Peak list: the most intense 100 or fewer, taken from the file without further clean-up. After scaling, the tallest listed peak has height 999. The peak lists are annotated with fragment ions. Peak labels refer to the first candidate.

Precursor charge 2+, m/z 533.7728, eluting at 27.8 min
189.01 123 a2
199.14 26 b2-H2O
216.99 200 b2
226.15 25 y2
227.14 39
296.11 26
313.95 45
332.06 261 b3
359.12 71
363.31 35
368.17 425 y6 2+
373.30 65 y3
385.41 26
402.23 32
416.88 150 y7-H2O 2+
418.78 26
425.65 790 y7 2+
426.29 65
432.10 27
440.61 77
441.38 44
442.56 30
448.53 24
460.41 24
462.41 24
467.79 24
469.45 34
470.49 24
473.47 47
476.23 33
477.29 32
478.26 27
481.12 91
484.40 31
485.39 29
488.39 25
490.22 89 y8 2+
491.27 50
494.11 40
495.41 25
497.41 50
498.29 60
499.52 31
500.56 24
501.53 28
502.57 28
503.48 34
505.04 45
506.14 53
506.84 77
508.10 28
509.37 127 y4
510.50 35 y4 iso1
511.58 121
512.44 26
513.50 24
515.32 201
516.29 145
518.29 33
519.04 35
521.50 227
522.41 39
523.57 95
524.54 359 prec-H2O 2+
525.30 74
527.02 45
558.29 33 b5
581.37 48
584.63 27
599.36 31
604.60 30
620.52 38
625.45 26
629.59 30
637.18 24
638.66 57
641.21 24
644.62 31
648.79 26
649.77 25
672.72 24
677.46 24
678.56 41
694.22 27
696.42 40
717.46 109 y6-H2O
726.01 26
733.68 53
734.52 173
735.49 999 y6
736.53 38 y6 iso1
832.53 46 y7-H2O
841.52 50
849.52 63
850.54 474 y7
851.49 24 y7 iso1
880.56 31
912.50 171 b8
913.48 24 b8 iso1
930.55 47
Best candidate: SEDPEK(+8.01)FAK(+8.01)
Assignment confidence: very high, 99%
Theoretical neutral mass: 1065.5313 Da | Bonds covered: 7 of 8 | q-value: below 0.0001 | Organism: Staphylococcus aureus | Stretches of unproven order: P4-E5

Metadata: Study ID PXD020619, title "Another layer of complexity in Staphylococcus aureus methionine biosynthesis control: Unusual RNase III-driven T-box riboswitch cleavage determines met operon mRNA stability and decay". In terms of species, the sample is from Staphylococcus aureus subsp. aureus str. Newman. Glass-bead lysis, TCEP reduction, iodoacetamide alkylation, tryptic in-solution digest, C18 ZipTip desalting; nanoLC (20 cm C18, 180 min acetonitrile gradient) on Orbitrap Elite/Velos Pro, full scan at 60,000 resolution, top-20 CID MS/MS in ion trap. The peptides result from digestion with trypsin. The spectra were recorded with CID fragmentation. Fragment masses are of low resolution, good to about 0.5 m/z.